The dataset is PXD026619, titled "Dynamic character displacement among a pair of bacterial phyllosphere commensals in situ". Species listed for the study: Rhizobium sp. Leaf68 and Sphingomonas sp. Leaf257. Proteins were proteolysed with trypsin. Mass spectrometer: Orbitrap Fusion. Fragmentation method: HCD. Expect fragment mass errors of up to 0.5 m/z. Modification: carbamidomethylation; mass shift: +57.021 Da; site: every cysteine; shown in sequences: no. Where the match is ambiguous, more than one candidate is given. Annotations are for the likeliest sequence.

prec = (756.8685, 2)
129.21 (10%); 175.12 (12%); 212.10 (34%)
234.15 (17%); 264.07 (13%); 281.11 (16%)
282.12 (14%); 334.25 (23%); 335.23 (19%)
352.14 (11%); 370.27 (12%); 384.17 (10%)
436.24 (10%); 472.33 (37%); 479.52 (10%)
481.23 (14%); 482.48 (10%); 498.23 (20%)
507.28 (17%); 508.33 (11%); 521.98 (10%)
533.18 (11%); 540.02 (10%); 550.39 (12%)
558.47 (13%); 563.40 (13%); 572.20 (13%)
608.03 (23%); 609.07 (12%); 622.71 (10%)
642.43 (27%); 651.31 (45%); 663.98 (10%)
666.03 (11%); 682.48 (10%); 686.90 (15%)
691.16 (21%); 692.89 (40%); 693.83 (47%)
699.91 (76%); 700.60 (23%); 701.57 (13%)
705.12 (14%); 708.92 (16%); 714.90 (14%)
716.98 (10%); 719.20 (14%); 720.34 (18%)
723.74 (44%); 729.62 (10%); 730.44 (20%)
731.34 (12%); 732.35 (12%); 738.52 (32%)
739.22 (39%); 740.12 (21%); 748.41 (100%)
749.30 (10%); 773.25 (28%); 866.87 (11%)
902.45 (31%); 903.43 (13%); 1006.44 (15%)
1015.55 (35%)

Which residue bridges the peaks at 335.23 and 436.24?
Subtraction gives 101.01, which matches the residue mass of threonine (T) (101.05).

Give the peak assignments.
234.15 = y2 +SK, 335.23 = y3 +T, 436.24 = y4 +T, 507.28 = y5 +A, 773.25 = y7 +HE, 902.45 = y8 +E, 1015.55 = y9 +I, 608.03 = y11(2+) +AQ, 651.31 = y12(2+) +S, 699.91 = y13(2+) +P, 212.10 = b2 +NP, 370.27 = b4 +SA, 498.23 = b5 +Q, 1006.44 = b9, 281.11 = b3-H2O, 352.14 = b4-H2O, 481.23 = b5-NH3, 903.43 = y8 isotope

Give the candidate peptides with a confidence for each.
NPSAQIEHEATTSK
Confidence: 99%
Could also be: none